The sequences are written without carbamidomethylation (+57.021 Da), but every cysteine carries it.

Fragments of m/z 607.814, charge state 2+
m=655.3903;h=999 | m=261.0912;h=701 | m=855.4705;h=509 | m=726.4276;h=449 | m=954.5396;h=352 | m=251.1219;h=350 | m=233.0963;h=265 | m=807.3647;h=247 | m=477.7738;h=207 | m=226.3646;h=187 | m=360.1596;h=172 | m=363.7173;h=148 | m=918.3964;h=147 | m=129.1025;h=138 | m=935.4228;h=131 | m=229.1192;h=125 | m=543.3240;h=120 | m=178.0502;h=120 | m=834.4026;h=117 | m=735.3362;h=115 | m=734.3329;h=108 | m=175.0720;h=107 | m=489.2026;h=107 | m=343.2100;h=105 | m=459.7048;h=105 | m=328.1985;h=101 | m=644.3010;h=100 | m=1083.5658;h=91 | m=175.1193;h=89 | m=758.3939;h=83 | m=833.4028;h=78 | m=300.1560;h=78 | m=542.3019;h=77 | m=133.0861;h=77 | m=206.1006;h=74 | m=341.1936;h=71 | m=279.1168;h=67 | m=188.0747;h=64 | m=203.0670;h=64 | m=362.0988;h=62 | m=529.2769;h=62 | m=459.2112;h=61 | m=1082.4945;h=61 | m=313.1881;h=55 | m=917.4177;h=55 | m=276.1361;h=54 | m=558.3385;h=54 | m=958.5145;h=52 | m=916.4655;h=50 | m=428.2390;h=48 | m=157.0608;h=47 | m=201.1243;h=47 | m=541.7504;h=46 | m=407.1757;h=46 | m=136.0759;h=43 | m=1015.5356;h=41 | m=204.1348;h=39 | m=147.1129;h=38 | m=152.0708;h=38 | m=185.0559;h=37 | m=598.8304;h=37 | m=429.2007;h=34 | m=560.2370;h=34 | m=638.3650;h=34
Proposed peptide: MEVEAPSKPAR - 0.99
Modifications: none
Formula: C51H87N15O17S
Theoretical neutral mass: 1213.6125 Da
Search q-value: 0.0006
From protein: Uncharacterized protein C11orf98 (C11orf98, E9PRG8)
Precursor neutral mass: 1213.613 Da
Residues whose order the peaks leave open: M1-E2, S7-K8, P9-A10
Fragment assignments:
175.1193 → y1
343.2100 → y3
558.3385 → y5
655.3903 → y6
328.1985 → y6^2
726.4276 → y7
363.7173 → y7^2
855.4705 → y8
428.2390 → y8^2
954.5396 → y9
477.7738 → y9^2
261.0912 → b2
360.1596 → b3
489.2026 → b4
560.2370 → b5
638.3650 → y6-NH3
233.0963 → a2
201.1243 → int EV-CO
229.1192 → int EV
300.1560 → int VEA
313.1881 → int PSK
429.2007 → int EVEA

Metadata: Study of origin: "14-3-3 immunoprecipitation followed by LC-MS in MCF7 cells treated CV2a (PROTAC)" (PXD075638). Taxon: Homo sapiens. The sample: strain: MCF7; material: cells; extract: pan-14-3-3 immunoprecipitation. Proteins were subjected to digestion with trypsin. Fragmentation was carried out by HCD, with Orbitrap Exploris 480 as the instrument.